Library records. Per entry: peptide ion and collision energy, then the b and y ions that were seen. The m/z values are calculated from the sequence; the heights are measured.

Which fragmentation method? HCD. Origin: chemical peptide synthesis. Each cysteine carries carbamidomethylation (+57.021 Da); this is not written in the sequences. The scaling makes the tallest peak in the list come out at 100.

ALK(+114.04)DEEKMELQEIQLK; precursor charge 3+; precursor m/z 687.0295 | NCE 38
147.113   89 [y1]
185.128   44 [b2]
260.197   100 [y2]
388.255   68 [y3]
400.693   3 [b6²⁺]
427.266   95 [b3]
464.740   4 [b7²⁺]
501.340   73 [y4]
530.261   4 [b8²⁺]
542.293   9 [b4]
594.782   11 [b9²⁺]
630.382   74 [y5]
651.324   7 [b10²⁺]
671.336   11 [b5]
715.353   5 [b11²⁺]
758.441   56 [y6]
800.378   22 [b6]
816.911   20 [y13²⁺]
871.525   59 [y7]
928.473   11 [b7]
937.980   8 [y14²⁺]
1000.567   47 [y8]
1059.514   6 [b8]
1131.608   43 [y9]
1188.557   11 [b9]
1259.703   11 [y10]
1301.641   8 [b10]

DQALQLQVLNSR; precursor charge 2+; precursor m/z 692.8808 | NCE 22
175.119   4 [y1]
244.093   57 [b2]
262.151   19 [y2]
315.130   100 [b3]
376.194   41 [y3]
428.214   48 [b4]
479.277   4 [y8²⁺]
489.278   44 [y4]
535.819   7 [y9²⁺]
556.273   24 [b5]
571.338   11 [y10²⁺]
588.346   35 [y5]
635.367   2 [y11²⁺]
669.357   28 [b6]
716.405   59 [y6]
797.415   10 [b7]
829.489   62 [y7]
896.484   19 [b8]
957.548   77 [y8]
1009.568   12 [b9]
1070.632   28 [y9]
1123.611   4 [b10]
1141.669   25 [y10]
1210.643   1 [b11]

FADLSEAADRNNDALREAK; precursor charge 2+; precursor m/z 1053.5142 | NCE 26
218.150   20 [y2]
334.140   32 [b3]
503.294   24 [y4]
534.256   6 [b5]
616.378   9 [y5]
663.298   7 [b6]
687.415   74 [y6]
722.369   31 [y13²⁺]
734.336   24 [b7]
786.890   9 [y14²⁺]
802.442   9 [y7]
805.373   24 [b8]
830.406   27 [y15²⁺]
886.948   100 [y16²⁺]
916.485   7 [y8]
944.461   35 [y17²⁺]
944.943   43 [b17²⁺]
980.461   15 [b18²⁺]
1030.528   63 [y9]
1301.656   37 [y11]
1372.693   20 [y12]
1419.614   18 [b13]
1443.730   23 [y13]
1659.804   7 [y15]

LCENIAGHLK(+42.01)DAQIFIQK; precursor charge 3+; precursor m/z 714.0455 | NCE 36
147.113   77 [y1]
268.166   11 [y4²⁺]
274.122   100 [b2]
275.171   79 [y2]
388.255   59 [y3]
403.165   10 [b3]
517.208   27 [b4]
535.324   81 [y4]
630.292   8 [b5]
647.316   6 [b11²⁺]
648.408   21 [y5]
691.893   30 [y11²⁺]
720.404   10 [y12²⁺]
755.922   23 [y13²⁺]
776.466   8 [y6]
812.464   12 [y14²⁺]
847.504   36 [y7]
869.486   12 [y15²⁺]
895.409   9 [b8]
962.531   46 [y8]
1132.636   35 [y9]
1245.720   30 [y10]
1439.801   10 [y12]
1492.721   11 [b13]

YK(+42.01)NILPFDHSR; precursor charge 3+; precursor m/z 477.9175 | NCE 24
200.109   4 [y3²⁺]
257.622   2 [y4²⁺]
262.151   2 [y2]
334.176   23 [b2]
337.697   3 [b5²⁺]
379.683   58 [y6²⁺]
399.210   10 [y3]
436.225   18 [y7²⁺]
448.219   18 [b3]
492.767   3 [y8²⁺]
514.237   14 [y4]
549.788   23 [y9²⁺]
561.303   55 [b4]
634.841   12 [y10²⁺]
661.305   14 [y5]
674.387   12 [b5]
758.358   100 [y6]
871.442   10 [y7]

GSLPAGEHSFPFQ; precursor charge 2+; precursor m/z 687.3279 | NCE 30
147.076   100 [y1]
258.145   3 [b3]
294.145   19 [y2]
391.198   50 [y3]
492.233   8 [b10²⁺]
538.266   4 [y4]
558.759   42 [y10²⁺]
615.301   3 [y11²⁺]
762.357   3 [y6]
836.390   4 [b9]
948.421   11 [y8]
983.458   19 [b10]
1019.458   9 [y9]
1080.511   3 [b11]
1116.511   48 [y10]
1227.579   12 [b12]

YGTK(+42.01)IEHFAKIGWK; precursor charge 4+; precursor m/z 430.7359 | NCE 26
147.113   27 [y1]
221.092   19 [b2]
252.152   11 [y4²⁺]
390.214   35 [y3]
425.253   17 [y7²⁺]
466.935   49 [y11³⁺]
493.782   41 [y8²⁺]
500.617   79 [y12³⁺]
503.298   17 [y4]
519.624   100 [y13³⁺]
558.303   29 [y9²⁺]
614.846   89 [y10²⁺]
631.393   5 [y5]
699.898   88 [y11²⁺]
702.430   21 [y6]
849.498   17 [y7]
986.557   6 [y8]

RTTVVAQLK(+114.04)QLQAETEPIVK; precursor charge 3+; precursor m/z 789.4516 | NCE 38
147.113   27 [y1]
246.181   38 [y2]
314.692   6 [b6²⁺]
359.204   5 [b3]
359.265   5 [y3]
456.318   100 [y4]
458.272   23 [b4]
556.333   4 [b9²⁺]
557.341   63 [b5]
585.361   10 [y5]
628.378   51 [b6]
686.408   19 [y6]
756.436   85 [b7]
815.451   17 [y7]
869.520   73 [b8]
1014.547   16 [y9]
1111.658   12 [b9]
1127.631   17 [y10]
1255.689   5 [y11]

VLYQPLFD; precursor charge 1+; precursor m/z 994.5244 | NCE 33
213.160   46 [b2]
281.113   49 [y2]
376.223   21 [b3]
394.197   9 [y3]
491.250   100 [y4]
504.282   9 [b4]
619.309   4 [y5]
714.419   3 [b6]

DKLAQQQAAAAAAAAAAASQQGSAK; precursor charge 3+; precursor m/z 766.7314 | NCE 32
147.113   7 [y1]
218.150   9 [y2]
244.129   6 [b2]
305.182   11 [y3]
362.203   23 [y4]
388.698   1 [y8²⁺]
406.717   3 [b7²⁺]
424.217   1 [y9²⁺]
428.250   6 [b4]
442.235   10 [b8²⁺]
477.754   24 [b9²⁺]
490.262   20 [y5]
495.254   1 [y11²⁺]
513.272   54 [b10²⁺]
548.791   89 [b11²⁺]
556.309   9 [b5]
584.309   100 [b12²⁺]
618.321   18 [y6]
619.828   84 [b13²⁺]
655.347   57 [b14²⁺]
684.367   4 [b6]
690.865   29 [b15²⁺]
705.353   70 [y7]
726.384   9 [b16²⁺]
761.902   2 [b17²⁺]
776.390   76 [y8]
797.421   1 [b18²⁺]
812.426   5 [b7]
847.427   75 [y9]
883.463   9 [b8]
918.464   65 [y10]
954.500   13 [b9]
971.490   3 [y22²⁺]
989.501   43 [y11]
1025.537   15 [b10]
1060.538   23 [y12]
1096.575   11 [b11]
1131.575   10 [y13]
1167.612   7 [b12]
1202.612   3 [y14]
1238.649   5 [b13]
1309.686   3 [b14]
1380.723   1 [b15]

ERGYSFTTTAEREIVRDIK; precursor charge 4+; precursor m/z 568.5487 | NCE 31
147.113   20 [y1]
260.197   52 [y2]
286.151   2 [b2]
297.138   2 [b5²⁺]
370.672   2 [b6²⁺]
372.242   1 [y6²⁺]
421.196   7 [b7²⁺]
443.921   3 [y11³⁺]
477.604   6 [y12³⁺]
506.236   9 [b4]
511.286   7 [y13³⁺]
514.814   5 [y8²⁺]
531.325   1 [y4]
579.336   5 [y9²⁺]
593.268   44 [b5]
614.854   20 [y10²⁺]
632.990   1 [b16³⁺]
665.378   55 [y11²⁺]
671.333   100 [b17³⁺]
709.027   3 [b18³⁺]
715.902   74 [y12²⁺]
740.336   31 [b6]
764.855   2 [b13²⁺]
766.426   47 [y13²⁺]
839.960   3 [y14²⁺]
841.384   6 [b7]
883.476   1 [y15²⁺]
942.432   1 [b8]

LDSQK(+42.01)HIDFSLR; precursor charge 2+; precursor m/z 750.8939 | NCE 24
175.119   5 [y1]
375.235   2 [y3]
522.303   12 [y4]
529.293   2 [y8²⁺]
593.322   4 [y9²⁺]
614.314   5 [b5]
636.838   56 [y10²⁺]
637.330   26 [y5]
694.352   12 [y11²⁺]
750.414   100 [y6]
864.457   10 [b7]
887.473   27 [y7]
979.484   12 [b8]
1057.579   8 [y8]
1326.669   2 [b11]

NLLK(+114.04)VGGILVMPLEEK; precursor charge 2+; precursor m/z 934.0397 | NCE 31
147.113   11 [y1]
228.134   40 [b2]
276.155   8 [y2]
341.218   35 [b3]
405.198   6 [y3]
583.356   20 [b4]
615.335   100 [y5]
682.425   27 [b5]
746.375   48 [y6]
763.934   9 [y13²⁺]
820.476   15 [y14²⁺]
845.444   21 [y7]
877.018   10 [y15²⁺]
958.528   29 [y8]
1071.612   10 [y9]
1128.633   20 [y10]
1185.655   100 [y11]
1252.745   7 [b11]
1284.723   59 [y12]
1526.861   16 [y13]